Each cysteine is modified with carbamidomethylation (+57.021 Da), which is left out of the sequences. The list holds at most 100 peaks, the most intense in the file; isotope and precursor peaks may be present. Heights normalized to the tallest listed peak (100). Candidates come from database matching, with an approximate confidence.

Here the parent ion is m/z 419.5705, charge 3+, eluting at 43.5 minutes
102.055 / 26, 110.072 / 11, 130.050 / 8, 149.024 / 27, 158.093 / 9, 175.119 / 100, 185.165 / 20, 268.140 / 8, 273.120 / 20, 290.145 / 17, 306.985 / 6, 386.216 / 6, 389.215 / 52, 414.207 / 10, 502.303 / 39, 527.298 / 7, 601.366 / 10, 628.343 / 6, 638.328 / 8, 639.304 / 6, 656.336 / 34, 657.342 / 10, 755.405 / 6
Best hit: QRELEVLVDR, 99%
Mods: none
Calculated mass: 1255.6884 Da
Bond coverage: 7 of 9
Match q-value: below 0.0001
Measured neutral mass: 1255.690 Da
Residues whose order the peaks leave open: Q1-E3
Assigned peaks: 175.119 -> y1, 290.145 -> y2, 389.215 -> y3, 502.303 -> y4, 601.366 -> y5, 414.207 -> b3, 527.298 -> b4, 656.336 -> b5, 755.405 -> b6, 158.093 -> y1-NH3, 273.120 -> y2-NH3, 268.140 -> b2-NH3, 638.328 -> b5-H2O, 639.304 -> b5-NH3, 386.216 -> a3, 628.343 -> a5, 102.055 -> imm. E, 657.342 -> b5 iso1

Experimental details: In terms of species, the sample is from Microbacterium sp. LEw-1055. Sample details: strain: Viu22. Protein cleavage by trypsin. The measurements were made on Q Exactive HF.